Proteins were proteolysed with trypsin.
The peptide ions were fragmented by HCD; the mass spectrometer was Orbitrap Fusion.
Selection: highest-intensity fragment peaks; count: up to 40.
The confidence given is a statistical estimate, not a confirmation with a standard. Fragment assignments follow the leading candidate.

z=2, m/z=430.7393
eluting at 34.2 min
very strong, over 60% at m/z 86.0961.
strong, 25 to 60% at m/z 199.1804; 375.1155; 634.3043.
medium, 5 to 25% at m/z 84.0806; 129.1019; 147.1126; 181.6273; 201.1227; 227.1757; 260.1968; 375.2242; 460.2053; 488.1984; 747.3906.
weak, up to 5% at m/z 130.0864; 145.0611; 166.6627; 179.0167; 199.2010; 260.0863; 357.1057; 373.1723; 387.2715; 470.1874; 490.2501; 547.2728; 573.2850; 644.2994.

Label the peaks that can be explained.
147.1126: y1 +K
260.1968: y2 +I
375.2242: y3 +D
490.2501: y4 +D
547.2728: y5 +G
634.3043: y6 +S
747.3906: y7 +L
227.1757: b2 +LL
129.1019: y1-H2O
130.0864: y1-NH3
199.1804: a2
145.0611: int SG
201.1227: int LS
260.0863: int SGD
373.1723: int LSGD
375.1155: int SGDD
84.0806: imm K-NH3
86.0961: imm L/I

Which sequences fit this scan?
LLSGDDIK (confidence 99%)

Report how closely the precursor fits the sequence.
Against the calculated m/z of 430.7398, the error is -1.2 ppm.

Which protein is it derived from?
ARM repeat superfamily protein (At2g26780, F4IVJ8), residues 803 to 810 (shared; other genes: 5).